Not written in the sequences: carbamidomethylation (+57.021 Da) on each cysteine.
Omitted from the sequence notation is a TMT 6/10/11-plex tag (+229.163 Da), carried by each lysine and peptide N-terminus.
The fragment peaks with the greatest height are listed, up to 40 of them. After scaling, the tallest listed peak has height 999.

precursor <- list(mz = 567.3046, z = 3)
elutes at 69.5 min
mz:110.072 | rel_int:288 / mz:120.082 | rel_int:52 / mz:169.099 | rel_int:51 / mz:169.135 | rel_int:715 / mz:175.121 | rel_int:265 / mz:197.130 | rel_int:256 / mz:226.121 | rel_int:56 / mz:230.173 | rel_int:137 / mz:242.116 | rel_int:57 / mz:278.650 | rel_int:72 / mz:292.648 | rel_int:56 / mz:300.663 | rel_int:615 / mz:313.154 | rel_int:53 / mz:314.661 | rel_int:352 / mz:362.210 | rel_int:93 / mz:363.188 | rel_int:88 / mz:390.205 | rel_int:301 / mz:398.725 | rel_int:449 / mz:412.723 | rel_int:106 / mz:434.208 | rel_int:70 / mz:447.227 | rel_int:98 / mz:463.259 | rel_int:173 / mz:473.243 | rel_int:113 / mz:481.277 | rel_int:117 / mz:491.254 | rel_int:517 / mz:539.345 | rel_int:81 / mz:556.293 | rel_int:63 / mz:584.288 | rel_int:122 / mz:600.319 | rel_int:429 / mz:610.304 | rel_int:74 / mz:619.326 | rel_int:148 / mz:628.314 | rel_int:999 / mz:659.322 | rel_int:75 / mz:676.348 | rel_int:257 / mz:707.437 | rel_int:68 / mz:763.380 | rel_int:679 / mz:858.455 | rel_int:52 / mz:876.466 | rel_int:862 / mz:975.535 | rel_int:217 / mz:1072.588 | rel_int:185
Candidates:
- CTHPVLSGPAFER	99%
Monoisotopic mass: 1698.8715 Da | Precursor mass error: +12.0 ppm | Share of listed intensity explained: 82% | Bonds covered: 10 of 12 | From protein: Ribose-phosphate pyrophosphokinase (prs, B8FY56) | Position in protein: 248-260 | Species: Desulfitobacterium hafniense | Specificity: one end was not made by the enzyme | Residues the ladder does not order: P9-A10, F11-E12
Peak labels: 110.072 [imm H], 120.082 [imm F], 169.099 [internal-PA], 169.135 [internal-PV-CO], 175.121 [y1], 197.130 [internal-PV], 226.121 [y3++], 230.173 [cleaved tag], 242.116 [internal-SGP], 313.154 [internal-SGPA], 314.661 [b3++], 362.210 [a1], 363.188 [b4++], 390.205 [b1], 412.723 [b5++], 434.208 [y3-NH3], 463.259 [a2], 473.243 [b2-H2O], 491.254 [b2], 600.319 [a3], 610.304 [b3-H2O], 619.326 [y5], 628.314 [b3], 659.322 [y6-NH3], 676.348 [y6], 763.380 [y7], 858.455 [y8-H2O], 876.466 [y8], 975.535 [y9], 1072.588 [y10]

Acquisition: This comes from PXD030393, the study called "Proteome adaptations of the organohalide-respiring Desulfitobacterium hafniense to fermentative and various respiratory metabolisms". Origin (species): Desulfitobacterium hafniense DCB-2. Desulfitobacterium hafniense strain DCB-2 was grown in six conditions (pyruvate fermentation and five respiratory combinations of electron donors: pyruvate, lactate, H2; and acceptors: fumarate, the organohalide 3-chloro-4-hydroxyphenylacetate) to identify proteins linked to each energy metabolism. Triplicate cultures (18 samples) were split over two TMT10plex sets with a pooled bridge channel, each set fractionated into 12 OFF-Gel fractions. Experimental condition: strain: DCB-2; material: cells; extract: OFF-Gel peptide fraction; fraction: 09. Enzyme: trypsin. Spectra were acquired by HCD fragmentation; the instrument was Orbitrap Fusion Lumos.